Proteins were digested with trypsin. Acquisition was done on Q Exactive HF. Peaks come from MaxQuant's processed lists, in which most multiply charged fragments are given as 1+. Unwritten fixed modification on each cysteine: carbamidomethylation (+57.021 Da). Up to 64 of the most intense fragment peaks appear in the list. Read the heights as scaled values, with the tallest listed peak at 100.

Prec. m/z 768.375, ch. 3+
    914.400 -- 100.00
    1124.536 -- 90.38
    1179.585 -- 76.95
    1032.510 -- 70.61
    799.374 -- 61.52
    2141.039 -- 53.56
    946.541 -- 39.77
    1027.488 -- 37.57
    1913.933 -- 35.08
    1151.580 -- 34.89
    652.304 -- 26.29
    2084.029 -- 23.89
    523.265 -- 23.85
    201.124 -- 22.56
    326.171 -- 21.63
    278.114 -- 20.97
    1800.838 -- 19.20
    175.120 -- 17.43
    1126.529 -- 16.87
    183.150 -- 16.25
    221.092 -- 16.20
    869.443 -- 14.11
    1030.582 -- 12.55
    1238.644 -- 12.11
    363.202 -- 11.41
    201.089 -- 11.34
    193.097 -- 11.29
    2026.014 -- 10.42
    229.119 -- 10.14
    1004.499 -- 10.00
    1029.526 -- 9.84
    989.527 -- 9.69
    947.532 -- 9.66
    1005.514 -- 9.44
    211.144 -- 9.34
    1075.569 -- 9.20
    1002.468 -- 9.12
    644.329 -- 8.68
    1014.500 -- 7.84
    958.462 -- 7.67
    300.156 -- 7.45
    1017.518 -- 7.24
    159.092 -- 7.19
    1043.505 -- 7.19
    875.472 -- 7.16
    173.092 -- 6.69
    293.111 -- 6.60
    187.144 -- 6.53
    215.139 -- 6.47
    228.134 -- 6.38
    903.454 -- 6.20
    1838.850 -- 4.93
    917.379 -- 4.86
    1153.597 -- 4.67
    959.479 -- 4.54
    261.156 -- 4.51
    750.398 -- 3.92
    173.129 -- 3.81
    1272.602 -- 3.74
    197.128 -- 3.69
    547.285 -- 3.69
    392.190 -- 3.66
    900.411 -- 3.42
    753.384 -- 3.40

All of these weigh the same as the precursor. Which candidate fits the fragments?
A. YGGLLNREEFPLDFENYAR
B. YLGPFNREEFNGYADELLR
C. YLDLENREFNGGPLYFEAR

Candidate A. b and y ions matched in the spectrum: 14 for A, 1 for B and 1 for C.

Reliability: 0.99
Ion assignments:
175.120,y1
523.265,y4
652.304,y5
799.374,y6
914.400,y7
1027.488,y8
1124.536,y9
900.411,y14++
2026.014,y16
221.092,b2
278.114,b3
903.454,b8
1032.510,b9
1179.585,b10
392.190,y3-NH3
1004.499,y16-H2O++
1014.500,b9-H2O
193.097,a2
875.472,a8
1151.580,a10
183.150,internal PL-CO
201.124,internal LD-CO
211.144,internal PL
228.134,internal LN
229.119,internal LD
326.171,internal PLD